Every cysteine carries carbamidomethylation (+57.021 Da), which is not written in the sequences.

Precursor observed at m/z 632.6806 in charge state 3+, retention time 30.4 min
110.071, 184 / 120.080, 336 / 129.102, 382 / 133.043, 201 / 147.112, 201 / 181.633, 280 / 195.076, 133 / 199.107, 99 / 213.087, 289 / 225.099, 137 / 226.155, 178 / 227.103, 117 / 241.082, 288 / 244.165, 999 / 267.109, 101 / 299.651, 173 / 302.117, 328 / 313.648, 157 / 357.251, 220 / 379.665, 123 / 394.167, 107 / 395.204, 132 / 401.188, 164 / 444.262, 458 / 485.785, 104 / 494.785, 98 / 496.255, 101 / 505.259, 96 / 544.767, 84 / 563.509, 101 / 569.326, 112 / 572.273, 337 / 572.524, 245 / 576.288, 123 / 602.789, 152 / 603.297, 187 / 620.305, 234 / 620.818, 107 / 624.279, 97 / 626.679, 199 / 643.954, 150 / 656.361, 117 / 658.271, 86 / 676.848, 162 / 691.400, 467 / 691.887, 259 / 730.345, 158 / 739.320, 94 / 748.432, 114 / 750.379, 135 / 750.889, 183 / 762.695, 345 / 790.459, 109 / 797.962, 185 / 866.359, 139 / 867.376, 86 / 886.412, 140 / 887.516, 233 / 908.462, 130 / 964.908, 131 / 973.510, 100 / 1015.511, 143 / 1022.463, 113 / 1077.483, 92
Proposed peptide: [Formyl]-LCVLHEKTPVSEKVTK
Probability correct: 85%
Could also be: another sequence or form 15%
Theoretical neutral mass: 1895.0186 Da
Bond coverage: 8 of 15
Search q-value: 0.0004
Protein's organism: Bos taurus
Residues the ladder does not order: L1-C2, H5-K7, S11-T15
Assigned peaks: 110.071 = H immonium; 129.102 = y1-H2O+; 133.043 = C(cam) immonium; 147.112 = y1+; 302.117 = b2+; 395.204 = int. HEK; 401.188 = b3+; 444.262 = y8++; 485.785 = y9-H2O++; 494.785 = y9++; 496.255 = b4-H2O+; 505.259 = b8++; 626.679 = precursor-H2O+++; 691.400 = y6+; 691.887 = y12++; 748.432 = y13++; 790.459 = y7+; 797.962 = y14++; 887.516 = y8+; 908.462 = b7+

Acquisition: Taxon: Mus musculus. Protease: trypsin. Peptides were fragmented with HCD and the spectra were recorded on Orbitrap Eclipse.